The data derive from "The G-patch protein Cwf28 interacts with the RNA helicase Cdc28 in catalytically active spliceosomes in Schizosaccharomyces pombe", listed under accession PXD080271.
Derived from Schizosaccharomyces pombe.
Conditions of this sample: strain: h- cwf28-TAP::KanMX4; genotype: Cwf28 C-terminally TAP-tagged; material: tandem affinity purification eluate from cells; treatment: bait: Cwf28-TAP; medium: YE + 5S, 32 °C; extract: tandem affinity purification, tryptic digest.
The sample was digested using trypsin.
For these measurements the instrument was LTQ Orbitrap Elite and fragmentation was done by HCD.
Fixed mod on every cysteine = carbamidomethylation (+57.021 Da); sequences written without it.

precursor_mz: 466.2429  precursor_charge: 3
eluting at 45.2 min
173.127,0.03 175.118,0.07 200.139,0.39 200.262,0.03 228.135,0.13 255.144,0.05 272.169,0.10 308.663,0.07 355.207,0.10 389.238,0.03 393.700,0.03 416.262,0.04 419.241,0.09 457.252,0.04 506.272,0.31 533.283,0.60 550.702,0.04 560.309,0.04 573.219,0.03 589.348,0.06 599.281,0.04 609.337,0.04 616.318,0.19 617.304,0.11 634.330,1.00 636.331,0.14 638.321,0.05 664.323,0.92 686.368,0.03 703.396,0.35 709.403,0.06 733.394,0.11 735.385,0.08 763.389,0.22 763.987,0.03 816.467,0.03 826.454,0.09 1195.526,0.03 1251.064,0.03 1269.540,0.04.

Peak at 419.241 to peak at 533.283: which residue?
The interval measures 114.042 and matches asparagine (N), residue mass 114.043.

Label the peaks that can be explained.
175.118 = y1; 200.139 = int VQ-CO; 228.135 = int VQ; 255.144 = y2-NH3; 272.169 = y2; 308.663 = y5-H2O++; 419.241 = b3; 506.272 = y4; 533.283 = b4; 616.318 = y5-H2O; 617.304 = y5-NH3; 634.330 = y5; 636.331 = a5; 664.323 = b5; 733.394 = y6; 763.389 = b6

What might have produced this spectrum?
RVYNMVQSFPR
Match confidence: 99%

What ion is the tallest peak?
m/z 634.330: y5, the last 5 residues (QSFPR), charge 1+.

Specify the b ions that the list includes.
b3, b4, b5 and b6.